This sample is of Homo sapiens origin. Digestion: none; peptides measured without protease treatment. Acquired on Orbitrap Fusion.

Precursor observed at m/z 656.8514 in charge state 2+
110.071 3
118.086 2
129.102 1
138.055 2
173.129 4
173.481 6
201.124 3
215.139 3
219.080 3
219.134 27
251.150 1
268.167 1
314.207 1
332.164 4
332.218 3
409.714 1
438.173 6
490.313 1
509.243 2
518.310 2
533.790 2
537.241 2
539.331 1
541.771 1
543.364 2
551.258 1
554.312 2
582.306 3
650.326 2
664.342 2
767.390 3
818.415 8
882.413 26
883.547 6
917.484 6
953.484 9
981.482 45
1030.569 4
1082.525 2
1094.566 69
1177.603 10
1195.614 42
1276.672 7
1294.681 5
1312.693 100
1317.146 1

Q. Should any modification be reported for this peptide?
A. Yes, it carries oxidation on M2.

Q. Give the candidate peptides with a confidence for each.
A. AM(ox)LLHGQDVITV [very strong, 99%]

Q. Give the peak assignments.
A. [(110.071, "immonium H"), (118.086, "y1"), (201.124, "y2-H2O"), (215.139, "int. IT"), (219.080, "b2"), (219.134, "y2"), (251.150, "int. LH"), (268.167, "b3-CH4SO"), (314.207, "y3-H2O"), (332.164, "b3"), (332.218, "y3"), (438.173, "int. HGQD"), (518.310, "b5-CH4SO"), (554.312, "a5"), (582.306, "b5"), (767.390, "b7"), (818.415, "b8-CH4SO"), (882.413, "b8"), (917.484, "b9-CH4SO"), (953.484, "a9"), (981.482, "b9"), (1030.569, "b10-CH4SO"), (1094.566, "b10"), (1177.603, "b11-H2O"), (1195.614, "b11"), (1312.693, "parent")]

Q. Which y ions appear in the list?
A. y1, y2 and y3.